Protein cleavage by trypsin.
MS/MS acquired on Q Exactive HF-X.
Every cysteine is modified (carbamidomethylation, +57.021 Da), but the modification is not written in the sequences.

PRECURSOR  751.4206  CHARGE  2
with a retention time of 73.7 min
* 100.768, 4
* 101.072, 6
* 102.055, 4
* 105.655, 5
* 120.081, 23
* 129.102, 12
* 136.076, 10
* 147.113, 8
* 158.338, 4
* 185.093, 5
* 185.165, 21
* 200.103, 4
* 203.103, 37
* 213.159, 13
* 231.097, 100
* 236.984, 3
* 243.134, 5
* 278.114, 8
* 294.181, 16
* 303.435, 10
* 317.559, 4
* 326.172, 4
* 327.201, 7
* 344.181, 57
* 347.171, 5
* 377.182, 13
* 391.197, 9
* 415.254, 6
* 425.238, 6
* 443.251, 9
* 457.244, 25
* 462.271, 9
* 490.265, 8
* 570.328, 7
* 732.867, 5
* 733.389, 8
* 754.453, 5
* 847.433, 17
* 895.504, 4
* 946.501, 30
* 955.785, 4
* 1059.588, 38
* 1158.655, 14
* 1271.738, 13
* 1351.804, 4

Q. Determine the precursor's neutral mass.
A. The value is 1500.827 Da, the product of (m/z − 1.00728) and 2.

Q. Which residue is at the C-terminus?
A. Lysine, written K.

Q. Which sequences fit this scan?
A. {"TELVLVNYIYFK": "secure"}

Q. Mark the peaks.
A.
- 147.113: y1
- 294.181: y2
- 457.244: y3
- 570.328: y4
- 733.389: y5
- 847.433: y6
- 946.501: y7
- 1059.588: y8
- 1158.655: y9
- 1271.738: y10
- 231.097: b2
- 344.181: b3
- 443.251: b4
- 129.102: y1-H2O
- 326.172: b3-H2O
- 425.238: b4-H2O
- 203.103: a2
- 415.254: a4
- 185.165: int LV-CO
- 213.159: int LV
- 243.134: int EL
- 278.114: int NY
- 327.201: int LVN
- 377.182: int VNY
- 391.197: int NYI
- 490.265: int LVNY
- 102.055: E immonium
- 120.081: F immonium
- 136.076: Y immonium

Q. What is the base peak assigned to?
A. The ion b2 accounts for m/z 231.097: the first 2 residues (TE), charge 1+.

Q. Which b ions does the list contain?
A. b2, b3 and b4.